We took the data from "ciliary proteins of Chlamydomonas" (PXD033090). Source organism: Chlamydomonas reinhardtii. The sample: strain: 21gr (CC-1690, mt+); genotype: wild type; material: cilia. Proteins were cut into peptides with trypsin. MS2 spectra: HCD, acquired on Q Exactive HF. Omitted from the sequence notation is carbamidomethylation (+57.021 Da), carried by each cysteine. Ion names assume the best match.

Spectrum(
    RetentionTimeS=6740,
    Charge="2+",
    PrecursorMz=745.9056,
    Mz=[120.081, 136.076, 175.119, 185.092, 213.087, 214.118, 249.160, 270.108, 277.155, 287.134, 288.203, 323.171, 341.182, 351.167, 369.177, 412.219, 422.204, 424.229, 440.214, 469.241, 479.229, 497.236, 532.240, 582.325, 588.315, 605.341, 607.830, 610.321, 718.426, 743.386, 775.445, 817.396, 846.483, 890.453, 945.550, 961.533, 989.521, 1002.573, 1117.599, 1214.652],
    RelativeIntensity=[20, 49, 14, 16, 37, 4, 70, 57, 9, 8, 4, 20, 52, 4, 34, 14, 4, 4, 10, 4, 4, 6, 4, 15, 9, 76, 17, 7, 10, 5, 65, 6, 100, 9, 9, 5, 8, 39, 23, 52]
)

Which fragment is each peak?
  175.119 y1
  288.203 y2
  605.341 y5
  718.426 y6
  775.445 y7
  846.483 y8
  945.550 y9
  1002.573 y10
  1117.599 y11
  1214.652 y12
  607.830 y12^2+
  277.155 b2
  588.315 y5-NH3
  249.160 a2
  185.092 internal PD-CO
  213.087 internal PD
  270.108 internal PDG
  369.177 internal PDGV
  440.214 internal PDGVA
  497.236 internal PDGVAG
  136.076 Y immonium

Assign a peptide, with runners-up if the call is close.
* YIPDGVAGLPGYIR | confident

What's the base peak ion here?
Ion: y8. m/z: 846.483. Corresponds to the last 8 residues (AGLPGYIR), charge 1+.

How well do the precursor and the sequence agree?
Computed m/z 745.9037, giving +2.5 ppm error.

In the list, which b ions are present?
b2.